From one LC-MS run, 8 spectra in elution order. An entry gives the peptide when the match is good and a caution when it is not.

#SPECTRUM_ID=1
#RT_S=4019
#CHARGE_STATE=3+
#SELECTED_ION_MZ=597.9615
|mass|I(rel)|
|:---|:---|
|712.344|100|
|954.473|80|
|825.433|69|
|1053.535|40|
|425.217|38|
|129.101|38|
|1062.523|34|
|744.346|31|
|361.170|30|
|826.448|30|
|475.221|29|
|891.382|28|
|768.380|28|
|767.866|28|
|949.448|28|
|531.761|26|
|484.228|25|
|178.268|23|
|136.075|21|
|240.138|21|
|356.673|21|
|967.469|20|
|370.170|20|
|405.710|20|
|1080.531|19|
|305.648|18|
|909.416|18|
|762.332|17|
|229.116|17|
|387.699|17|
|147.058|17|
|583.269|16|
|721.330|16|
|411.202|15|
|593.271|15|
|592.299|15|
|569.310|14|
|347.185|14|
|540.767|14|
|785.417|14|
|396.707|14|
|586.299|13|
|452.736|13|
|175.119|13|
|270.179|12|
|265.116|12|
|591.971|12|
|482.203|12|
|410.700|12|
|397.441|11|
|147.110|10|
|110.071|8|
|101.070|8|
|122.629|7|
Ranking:
- EKSEHQVELIC[+71.0371]SYR	fairly confident, 90%
Neutral mass: 1790.863 Da
Ion assignments:
- 712.344: y5
- 954.473: y7
- 825.433: y6
- 1053.535: y8
- 425.217: y3
- 1062.523: b9-H2O
- 361.170: b6-H2O 2+
- 475.221: b8-H2O 2+
- 767.866: y12 2+
- 949.448: b8-H2O
- 531.761: b9-H2O 2+
- 484.228: b8 2+
- 136.075: Y immonium
- 240.138: b2-H2O
- 356.673: y5 2+
- 370.170: b6 2+
- 1080.531: b9
- 229.116: int. VE
- 721.330: b6-H2O
- 593.271: b5-H2O
- 540.767: b9 2+
- 175.119: y1
- 482.203: int. SEHQ
- 410.700: b7-H2O 2+
- 110.071: H immonium
- 101.070: Q immonium

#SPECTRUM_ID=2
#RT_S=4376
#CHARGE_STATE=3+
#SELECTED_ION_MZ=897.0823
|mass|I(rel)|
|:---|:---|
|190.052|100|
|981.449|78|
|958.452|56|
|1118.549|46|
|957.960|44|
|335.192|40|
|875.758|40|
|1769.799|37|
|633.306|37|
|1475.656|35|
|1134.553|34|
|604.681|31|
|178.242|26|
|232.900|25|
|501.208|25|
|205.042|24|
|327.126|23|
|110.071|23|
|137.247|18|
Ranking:
- [+42.0106]-M[+15.9949]ESQQLSQHSPIFHGSAC[+71.0371]ASVTSK	tentative, 60%
- something else	tentative, 40%
Neutral mass: 2688.225 Da
Ion assignments:
- 190.052: b1
- 981.449: y10
- 957.960: y18 2+
- 335.192: y3
- 633.306: y12 2+
- 110.071: H immonium

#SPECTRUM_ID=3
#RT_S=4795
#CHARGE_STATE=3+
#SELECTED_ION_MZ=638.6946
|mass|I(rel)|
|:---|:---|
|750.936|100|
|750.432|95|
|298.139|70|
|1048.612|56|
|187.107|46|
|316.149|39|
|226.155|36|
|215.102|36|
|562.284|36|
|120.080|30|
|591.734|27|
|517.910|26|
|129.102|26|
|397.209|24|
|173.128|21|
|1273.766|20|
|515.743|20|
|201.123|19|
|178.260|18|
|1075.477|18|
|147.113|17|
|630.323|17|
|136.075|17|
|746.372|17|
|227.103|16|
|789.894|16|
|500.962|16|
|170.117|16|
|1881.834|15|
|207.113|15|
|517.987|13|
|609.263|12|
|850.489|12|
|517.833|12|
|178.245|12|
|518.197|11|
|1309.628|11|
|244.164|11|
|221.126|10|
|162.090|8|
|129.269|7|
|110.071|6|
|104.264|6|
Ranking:
- DVTVPEPKPNEILVHVK	fairly confident, 90%
PTMs: none
Formula: C87H144N22O26
Share of listed intensity explained: 52%
Neutral mass: 1913.062 Da
Ion assignments:
- 750.936: y13 2+ iso1
- 750.432: y13 2+
- 298.139: b3-H2O
- 1048.612: y9
- 187.107: a2
- 316.149: b3
- 215.102: b2
- 129.102: y1-H2O
- 397.209: b4-H2O
- 1273.766: y11
- 147.113: y1
- 850.489: y15 2+
- 110.071: H immonium

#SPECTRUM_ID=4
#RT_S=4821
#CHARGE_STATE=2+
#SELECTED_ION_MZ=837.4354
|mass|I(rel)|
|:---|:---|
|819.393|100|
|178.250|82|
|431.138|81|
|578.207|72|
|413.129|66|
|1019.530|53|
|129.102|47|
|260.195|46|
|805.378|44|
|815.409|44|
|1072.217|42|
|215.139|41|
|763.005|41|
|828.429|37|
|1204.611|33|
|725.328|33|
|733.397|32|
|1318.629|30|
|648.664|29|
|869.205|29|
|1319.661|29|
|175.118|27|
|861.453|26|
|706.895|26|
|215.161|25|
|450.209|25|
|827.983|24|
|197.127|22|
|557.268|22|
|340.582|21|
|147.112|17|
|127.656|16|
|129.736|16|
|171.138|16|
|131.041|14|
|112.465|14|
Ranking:
- ELLNGQSAQGIITC[+71.0371]R	fairly confident, 90%
Neutral mass: 1672.856 Da
Ion assignments:
- 1019.530: y9
- 215.139: a2
- 828.429: parent-H2O 2+
- 1204.611: y11
- 725.328: b7-NH3
- 733.397: y6
- 1318.629: y12
- 175.118: y1
- 861.453: y7
- 450.209: y3

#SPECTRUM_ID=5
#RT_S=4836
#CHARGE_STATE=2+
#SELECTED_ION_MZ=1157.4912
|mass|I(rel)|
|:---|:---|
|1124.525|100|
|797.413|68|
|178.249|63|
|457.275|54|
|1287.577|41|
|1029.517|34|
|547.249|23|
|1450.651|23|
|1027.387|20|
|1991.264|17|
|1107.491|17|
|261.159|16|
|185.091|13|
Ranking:
- SDDPSSFQYYPDDPENPVNK	fairly confident, 90%
PTMs: none
Formula: C101H140N24O39
Share of listed intensity explained: 77%
Neutral mass: 2312.968 Da
Ion assignments:
- 1124.525: y10
- 797.413: y7
- 457.275: y4
- 1287.577: y11
- 547.249: int. PSSFQ
- 1450.651: y12
- 1027.387: b9
- 1107.491: y10-NH3
- 261.159: y2
- 185.091: int. PS

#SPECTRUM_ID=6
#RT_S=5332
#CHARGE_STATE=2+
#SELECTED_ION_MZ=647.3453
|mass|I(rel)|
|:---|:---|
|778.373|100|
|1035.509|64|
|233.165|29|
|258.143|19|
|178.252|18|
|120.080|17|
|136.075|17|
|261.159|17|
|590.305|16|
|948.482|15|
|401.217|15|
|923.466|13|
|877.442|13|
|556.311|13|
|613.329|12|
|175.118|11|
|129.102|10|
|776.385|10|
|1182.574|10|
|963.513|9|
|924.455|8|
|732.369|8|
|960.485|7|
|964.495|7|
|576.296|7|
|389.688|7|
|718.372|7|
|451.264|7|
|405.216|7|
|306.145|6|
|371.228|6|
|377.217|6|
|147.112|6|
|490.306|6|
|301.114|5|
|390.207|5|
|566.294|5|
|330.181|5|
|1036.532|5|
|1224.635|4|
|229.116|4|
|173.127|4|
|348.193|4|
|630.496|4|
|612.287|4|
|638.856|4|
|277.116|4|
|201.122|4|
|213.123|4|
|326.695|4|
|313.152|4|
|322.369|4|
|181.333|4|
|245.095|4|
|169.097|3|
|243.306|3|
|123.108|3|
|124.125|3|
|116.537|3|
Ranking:
- SGILFYGPPGTGK	confident, 99%
PTMs: none
Formula: C61H92N14O17
Share of listed intensity explained: 21%
Neutral mass: 1292.676 Da
Ion assignments:
- 258.143: b3
- 120.080: F immonium
- 136.075: Y immonium
- 923.466: y9
- 556.311: y6
- 613.329: y7
- 129.102: y1-H2O
- 776.385: y8
- 371.228: b4
- 147.112: y1
- 1036.532: y10

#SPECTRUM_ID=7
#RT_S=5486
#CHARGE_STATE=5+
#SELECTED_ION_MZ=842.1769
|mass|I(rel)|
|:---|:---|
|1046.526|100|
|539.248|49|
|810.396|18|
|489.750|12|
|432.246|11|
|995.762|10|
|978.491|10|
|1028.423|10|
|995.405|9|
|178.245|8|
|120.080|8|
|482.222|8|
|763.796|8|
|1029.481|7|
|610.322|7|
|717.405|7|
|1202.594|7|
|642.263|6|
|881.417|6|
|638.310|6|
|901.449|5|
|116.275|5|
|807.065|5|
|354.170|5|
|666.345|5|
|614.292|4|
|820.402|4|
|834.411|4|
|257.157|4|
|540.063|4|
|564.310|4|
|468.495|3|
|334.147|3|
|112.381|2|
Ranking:
- FEDIHPYSVSYSWDKQVEDEDHM[Oxidation]EVFPAGSSFPSTK	tentative, 60%
- something else	tentative, 40%
Neutral mass: 4205.848 Da
Ion assignments:
- 810.396: y8
- 489.750: y10 2+
- 432.246: y4
- 978.491: y10
- 120.080: F immonium
- 666.345: y6

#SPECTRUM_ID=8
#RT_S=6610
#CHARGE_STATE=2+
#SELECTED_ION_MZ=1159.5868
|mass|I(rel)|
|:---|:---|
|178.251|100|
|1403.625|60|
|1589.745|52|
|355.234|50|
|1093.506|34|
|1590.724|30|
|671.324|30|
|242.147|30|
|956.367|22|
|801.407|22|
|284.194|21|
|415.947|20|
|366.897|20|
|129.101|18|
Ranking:
- LGLALNFSVFYYEIQNSPDK	fairly confident, 90%
PTMs: none
Formula: C109H160N24O32
Share of listed intensity explained: 56%
Neutral mass: 2317.159 Da
Ion assignments:
- 1403.625: y11
- 1589.745: y13
- 355.234: b4
- 1093.506: y9
- 242.147: int. IQ
- 801.407: y7
- 284.194: b3
- 129.101: y1-H2O

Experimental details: Sample conditions: organism: Saccharomyces cerevisiae. Cleavage enzyme: trypsin. Ions fragmented via HCD.